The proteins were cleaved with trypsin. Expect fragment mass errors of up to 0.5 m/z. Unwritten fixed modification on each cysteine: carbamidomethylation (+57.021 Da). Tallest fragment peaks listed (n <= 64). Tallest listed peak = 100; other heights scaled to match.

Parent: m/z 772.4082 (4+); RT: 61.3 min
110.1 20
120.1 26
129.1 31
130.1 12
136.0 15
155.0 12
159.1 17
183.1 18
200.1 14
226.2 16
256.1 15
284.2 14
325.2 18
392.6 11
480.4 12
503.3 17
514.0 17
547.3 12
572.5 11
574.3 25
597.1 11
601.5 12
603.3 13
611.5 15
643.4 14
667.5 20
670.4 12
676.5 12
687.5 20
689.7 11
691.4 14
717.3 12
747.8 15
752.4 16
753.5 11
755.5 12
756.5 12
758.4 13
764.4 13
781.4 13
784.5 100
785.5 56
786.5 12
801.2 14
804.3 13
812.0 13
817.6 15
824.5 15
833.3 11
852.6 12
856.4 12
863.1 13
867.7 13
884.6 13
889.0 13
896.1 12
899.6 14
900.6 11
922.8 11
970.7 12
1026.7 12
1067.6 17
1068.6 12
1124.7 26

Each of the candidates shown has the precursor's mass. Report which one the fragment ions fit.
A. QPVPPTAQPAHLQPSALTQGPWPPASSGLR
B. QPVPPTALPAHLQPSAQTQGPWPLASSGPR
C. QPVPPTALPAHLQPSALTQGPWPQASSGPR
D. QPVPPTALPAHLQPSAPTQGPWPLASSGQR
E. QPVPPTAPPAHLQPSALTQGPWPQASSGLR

Option B. Matched b and y ions: 13 for A, 16 for B, 9 for C, 7 for D and 8 for E.

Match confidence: secure, 99%
Annotated peaks: 503.3 is y5, 574.3 is y6, 687.5 is y7, 784.5 is y8, 970.7 is y9, 1067.6 is y10, 1124.7 is y11, 226.2 is b2, 325.2 is b3, 691.4 is b7, 867.7 is b17(2+), 603.3 is b6-NH3, 110.1 is imm. H, 159.1 is imm. W, 785.5 is y8 M+1, 1068.6 is y10 M+1